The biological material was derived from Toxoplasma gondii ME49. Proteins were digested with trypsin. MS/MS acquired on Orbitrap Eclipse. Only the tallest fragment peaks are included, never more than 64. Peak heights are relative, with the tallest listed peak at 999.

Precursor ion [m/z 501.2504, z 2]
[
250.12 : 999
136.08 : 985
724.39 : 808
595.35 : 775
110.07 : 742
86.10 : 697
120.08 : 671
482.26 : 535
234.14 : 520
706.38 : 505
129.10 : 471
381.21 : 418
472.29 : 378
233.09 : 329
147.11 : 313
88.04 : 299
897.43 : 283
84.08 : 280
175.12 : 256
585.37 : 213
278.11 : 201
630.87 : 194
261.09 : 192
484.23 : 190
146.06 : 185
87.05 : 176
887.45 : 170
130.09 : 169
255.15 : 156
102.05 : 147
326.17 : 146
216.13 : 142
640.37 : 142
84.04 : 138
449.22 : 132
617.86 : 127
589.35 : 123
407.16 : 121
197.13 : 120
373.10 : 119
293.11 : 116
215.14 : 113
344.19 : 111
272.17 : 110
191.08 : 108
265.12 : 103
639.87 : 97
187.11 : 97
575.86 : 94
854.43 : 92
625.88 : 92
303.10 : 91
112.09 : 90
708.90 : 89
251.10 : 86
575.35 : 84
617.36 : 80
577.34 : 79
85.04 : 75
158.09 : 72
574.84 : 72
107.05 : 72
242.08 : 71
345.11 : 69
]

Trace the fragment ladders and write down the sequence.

The precursor is at m/z 501.2504, its charge is 2+, and its neutral mass is 1000.486 Da.

We read the y series from the C-terminus, starting from water plus a proton (19.018):
y1 147.11: +128.09 = K
y2 234.14: +87.03 = S
y3 381.21: +147.07 = F
y4 482.26: +101.05 = T
y5 595.35: +113.09 = L/I
y6 724.39: +129.04 = E
y7 887.45: +163.06 = Y
From the last y ion up to MH+: 114.04 = N

From a start of one proton (1.007), the b ions read from the N-terminal end:
b2 278.11: +277.10 = perhaps N + Y (order unknown)
b3 407.16: +129.05 = E

With a calculated mass of 1000.487 Da, NYELTFSK is the matched peptide. The mass differences alone cannot distinguish L from I.

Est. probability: 0.99
Peak identities: {"immonium E-H2O": 84.04, "immonium K-NH3": 84.08, "immonium L/I": 86.10, "a(1)+": 87.05, "immonium E": 102.05, "immonium F": 120.08, "y(1)-H2O+": 129.10, "y(1)-NH3+": 130.09, "immonium Y": 136.08, "y(1)+": 147.11, "internal LT-H2O": 197.13, "internal LT": 215.14, "y(2)-H2O+": 216.13, "y(2)+": 234.14, "a(2)+": 250.12, "b(2)-NH3+": 261.09, "internal YE-CO": 265.12, "b(2)+": 278.11, "internal YE": 293.11, "y(3)+": 381.21, "b(3)+": 407.16, "y(4)+": 482.26, "y(5)-H2O+": 577.34, "y(5)+": 595.35, "y(6)-H2O+": 706.38, "y(6)+": 724.39, "y(7)+": 887.45}